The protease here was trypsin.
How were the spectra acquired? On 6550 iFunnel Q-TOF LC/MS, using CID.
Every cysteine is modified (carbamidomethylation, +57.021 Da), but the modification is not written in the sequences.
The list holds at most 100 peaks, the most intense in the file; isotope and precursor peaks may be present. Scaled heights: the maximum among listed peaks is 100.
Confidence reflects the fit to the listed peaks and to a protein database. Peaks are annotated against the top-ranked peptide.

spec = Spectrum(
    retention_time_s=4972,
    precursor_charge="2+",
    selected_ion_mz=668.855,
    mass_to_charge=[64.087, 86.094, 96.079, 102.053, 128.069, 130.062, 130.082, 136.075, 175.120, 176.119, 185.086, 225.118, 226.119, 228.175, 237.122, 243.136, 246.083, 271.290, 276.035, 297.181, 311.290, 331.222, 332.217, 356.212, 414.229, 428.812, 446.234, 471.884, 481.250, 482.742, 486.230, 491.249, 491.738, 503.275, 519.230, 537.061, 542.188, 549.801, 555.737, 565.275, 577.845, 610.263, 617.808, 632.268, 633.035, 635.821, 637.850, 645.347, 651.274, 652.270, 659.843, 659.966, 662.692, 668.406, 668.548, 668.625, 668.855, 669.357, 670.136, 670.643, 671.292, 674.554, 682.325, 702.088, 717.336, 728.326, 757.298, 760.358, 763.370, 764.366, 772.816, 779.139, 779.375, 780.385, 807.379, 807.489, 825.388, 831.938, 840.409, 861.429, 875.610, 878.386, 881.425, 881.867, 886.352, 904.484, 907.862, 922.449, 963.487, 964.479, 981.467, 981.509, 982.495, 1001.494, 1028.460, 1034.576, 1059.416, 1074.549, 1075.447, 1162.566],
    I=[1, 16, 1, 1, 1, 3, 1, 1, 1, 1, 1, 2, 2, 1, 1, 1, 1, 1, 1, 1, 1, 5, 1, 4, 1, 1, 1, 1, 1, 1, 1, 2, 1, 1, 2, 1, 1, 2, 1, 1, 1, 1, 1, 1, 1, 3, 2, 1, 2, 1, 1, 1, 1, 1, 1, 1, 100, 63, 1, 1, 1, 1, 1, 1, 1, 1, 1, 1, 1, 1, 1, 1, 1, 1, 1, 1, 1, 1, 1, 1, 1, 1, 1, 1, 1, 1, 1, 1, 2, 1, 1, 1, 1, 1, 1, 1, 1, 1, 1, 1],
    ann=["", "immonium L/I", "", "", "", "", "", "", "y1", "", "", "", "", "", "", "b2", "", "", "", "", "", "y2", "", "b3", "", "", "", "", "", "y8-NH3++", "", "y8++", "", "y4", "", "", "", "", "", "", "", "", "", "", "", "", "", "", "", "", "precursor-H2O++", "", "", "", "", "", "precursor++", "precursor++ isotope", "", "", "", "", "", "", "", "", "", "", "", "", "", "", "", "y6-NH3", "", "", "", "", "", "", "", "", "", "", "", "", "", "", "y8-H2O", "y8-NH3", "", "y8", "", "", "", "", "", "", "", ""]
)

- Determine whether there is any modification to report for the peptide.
  Yes, modified as follows: acetylation on the N-terminus.

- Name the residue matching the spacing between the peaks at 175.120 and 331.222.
  Gap: 156.102 | Match: arginine (R) | Residue mass: 156.101

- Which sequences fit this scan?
  [+42.0106]-SLIPSFFDGRR
Confidence in the match: high, 85%

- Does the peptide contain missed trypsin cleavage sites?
  1 skipped, after R10.

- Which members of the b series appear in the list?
  b2 and b3.

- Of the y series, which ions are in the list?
  y1, y2, y4 and y8.

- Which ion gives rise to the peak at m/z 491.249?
  The identity of the m/z 491.249 peak is y8++: the last 8 residues (PSFFDGRR), charge 2+.